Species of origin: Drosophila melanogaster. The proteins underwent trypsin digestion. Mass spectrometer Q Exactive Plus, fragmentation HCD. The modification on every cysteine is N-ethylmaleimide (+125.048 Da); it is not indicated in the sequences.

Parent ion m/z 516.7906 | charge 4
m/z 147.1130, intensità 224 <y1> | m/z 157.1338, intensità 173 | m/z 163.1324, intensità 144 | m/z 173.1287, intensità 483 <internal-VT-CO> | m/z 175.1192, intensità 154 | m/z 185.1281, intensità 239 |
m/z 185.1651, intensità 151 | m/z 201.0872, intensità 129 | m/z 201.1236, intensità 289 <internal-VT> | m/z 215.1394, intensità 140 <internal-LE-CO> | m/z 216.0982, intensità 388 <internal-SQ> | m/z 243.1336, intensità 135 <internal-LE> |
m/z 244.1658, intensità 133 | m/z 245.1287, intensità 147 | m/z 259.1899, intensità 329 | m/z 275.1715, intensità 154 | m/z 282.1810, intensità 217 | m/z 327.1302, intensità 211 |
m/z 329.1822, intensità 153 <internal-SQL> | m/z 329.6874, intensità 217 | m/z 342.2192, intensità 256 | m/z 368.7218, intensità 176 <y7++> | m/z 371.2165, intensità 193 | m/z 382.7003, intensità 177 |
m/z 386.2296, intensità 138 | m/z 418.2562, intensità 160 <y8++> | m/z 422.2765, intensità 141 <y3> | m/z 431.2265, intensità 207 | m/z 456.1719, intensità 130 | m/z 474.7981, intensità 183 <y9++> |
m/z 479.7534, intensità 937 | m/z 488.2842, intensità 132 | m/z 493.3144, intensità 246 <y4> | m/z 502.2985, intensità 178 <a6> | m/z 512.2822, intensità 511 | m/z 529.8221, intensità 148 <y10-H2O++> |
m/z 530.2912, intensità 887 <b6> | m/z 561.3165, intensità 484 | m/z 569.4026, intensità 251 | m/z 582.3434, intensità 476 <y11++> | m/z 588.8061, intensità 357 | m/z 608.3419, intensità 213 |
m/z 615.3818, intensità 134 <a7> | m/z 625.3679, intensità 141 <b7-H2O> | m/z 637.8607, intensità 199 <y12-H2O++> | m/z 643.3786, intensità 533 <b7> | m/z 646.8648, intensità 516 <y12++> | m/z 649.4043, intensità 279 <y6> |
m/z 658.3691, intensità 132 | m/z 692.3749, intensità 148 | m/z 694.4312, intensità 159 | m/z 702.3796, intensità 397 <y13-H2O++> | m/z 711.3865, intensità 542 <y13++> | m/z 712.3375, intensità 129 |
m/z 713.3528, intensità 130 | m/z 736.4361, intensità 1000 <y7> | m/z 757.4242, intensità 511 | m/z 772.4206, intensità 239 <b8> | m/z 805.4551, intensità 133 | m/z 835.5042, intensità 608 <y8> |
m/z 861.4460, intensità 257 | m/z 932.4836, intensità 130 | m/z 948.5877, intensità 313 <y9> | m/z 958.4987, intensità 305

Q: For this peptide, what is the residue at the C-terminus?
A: K (lysine).

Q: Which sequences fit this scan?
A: KVTGGSLEESQLVSGVAFKK (firm)

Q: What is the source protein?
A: T-complex protein 1 subunit eta (CCT7, Q9VHL2), residues 198 to 217.